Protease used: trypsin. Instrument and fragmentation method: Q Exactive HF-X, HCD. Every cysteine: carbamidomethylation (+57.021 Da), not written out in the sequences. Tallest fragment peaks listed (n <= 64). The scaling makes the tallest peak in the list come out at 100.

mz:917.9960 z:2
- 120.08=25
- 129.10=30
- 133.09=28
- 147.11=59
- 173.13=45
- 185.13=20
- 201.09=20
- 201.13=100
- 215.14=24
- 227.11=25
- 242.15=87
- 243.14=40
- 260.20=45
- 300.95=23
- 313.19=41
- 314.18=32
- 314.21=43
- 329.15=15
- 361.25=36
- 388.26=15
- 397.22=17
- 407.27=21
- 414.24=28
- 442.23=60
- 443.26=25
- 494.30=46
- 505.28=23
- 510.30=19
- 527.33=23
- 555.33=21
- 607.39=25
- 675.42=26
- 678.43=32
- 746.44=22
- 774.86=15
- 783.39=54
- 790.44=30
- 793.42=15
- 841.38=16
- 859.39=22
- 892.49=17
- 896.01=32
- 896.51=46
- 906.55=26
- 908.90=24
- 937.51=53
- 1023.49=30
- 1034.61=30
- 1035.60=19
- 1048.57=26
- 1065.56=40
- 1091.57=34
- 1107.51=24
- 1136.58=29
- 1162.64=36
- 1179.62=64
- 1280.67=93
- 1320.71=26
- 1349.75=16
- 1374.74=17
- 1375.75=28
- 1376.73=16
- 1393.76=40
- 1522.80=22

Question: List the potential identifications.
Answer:
1) GALAELTNQFDSNLTIK (confidence 99%)

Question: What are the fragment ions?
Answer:
147.11,y1
260.20,y2
361.25,y3
675.42,y6
790.44,y7
937.51,y8
1065.56,y9
1179.62,y10
1280.67,y11
1393.76,y12
1522.80,y13
242.15,b3
313.19,b4
442.23,b5
555.33,b6
129.10,y1-H2O
1375.75,y12-H2O
1376.73,y12-NH3
414.24,a5
527.33,a6
314.18,internal LAE
120.08,imm. F

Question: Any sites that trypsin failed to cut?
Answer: None present.

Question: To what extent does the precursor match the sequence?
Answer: Theory gives m/z 917.9809; the error is then +16.5 ppm.